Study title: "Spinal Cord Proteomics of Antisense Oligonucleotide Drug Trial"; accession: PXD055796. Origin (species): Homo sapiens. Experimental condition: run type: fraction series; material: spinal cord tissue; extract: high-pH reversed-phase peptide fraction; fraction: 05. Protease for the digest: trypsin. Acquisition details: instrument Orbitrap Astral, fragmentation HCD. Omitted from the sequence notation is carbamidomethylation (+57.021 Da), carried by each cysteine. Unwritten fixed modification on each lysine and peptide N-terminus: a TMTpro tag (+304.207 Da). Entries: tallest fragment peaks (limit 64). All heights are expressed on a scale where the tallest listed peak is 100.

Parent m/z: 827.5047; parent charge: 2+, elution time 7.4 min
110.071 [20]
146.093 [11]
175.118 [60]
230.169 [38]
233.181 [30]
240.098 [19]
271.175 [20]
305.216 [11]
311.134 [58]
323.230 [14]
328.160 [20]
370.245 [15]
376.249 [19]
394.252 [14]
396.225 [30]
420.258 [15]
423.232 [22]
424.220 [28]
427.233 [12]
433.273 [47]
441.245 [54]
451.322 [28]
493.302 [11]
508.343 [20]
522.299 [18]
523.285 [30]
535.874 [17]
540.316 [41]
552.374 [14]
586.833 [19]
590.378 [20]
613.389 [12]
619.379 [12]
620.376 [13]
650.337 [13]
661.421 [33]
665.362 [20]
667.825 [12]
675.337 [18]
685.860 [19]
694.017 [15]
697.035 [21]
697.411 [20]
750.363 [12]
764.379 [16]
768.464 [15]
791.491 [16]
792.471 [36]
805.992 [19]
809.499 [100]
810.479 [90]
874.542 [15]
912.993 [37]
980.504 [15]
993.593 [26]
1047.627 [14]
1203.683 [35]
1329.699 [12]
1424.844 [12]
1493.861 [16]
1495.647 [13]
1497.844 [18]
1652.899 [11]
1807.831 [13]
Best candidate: ATLASGLEVGK - 40%; something else - 60%
Neutral mass: 1652.995 Da
Annotation:
  1203.683 b10+
  661.421 b4+
  451.322 y1+
  993.593 y7+
  508.343 y2+
  590.378 b3+
  376.249 b1+
  305.216 intact tag